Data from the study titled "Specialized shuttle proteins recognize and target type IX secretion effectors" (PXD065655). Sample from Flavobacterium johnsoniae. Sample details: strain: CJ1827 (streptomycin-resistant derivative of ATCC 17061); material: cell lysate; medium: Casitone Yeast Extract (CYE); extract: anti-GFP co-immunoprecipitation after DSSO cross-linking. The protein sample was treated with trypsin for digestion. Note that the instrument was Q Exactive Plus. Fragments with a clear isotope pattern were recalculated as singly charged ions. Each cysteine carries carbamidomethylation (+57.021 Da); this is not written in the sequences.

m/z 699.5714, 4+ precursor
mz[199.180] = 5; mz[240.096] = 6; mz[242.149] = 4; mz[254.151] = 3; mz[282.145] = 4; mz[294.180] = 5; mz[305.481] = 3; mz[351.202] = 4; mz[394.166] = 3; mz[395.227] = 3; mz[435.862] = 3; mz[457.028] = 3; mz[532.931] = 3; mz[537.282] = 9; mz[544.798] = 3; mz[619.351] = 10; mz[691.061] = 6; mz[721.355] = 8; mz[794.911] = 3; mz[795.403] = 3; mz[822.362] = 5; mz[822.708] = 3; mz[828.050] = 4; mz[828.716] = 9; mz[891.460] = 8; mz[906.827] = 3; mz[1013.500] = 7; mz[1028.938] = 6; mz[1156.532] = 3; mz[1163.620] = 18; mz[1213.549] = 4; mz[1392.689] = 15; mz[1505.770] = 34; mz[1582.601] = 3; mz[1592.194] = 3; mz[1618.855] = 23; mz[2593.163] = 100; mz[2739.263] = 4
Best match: GQQCCHNEYLLNDILRDEWGFK 90%
Chemical formula: C121H179N35O38S2
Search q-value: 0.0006
Order taken from the database: G1-Q3, H6-E8, N12-D13, I14-E18, F21-K22
Identified fragments: 294.180 -> y2, 351.202 -> y3, 537.282 -> y4, 721.355 -> y17+++, 828.050 -> y19+++, 891.460 -> y14++, 1163.620 -> y9, 1392.689 -> y11, 1505.770 -> y12, 1618.855 -> y13, 2593.163 -> y20-NH3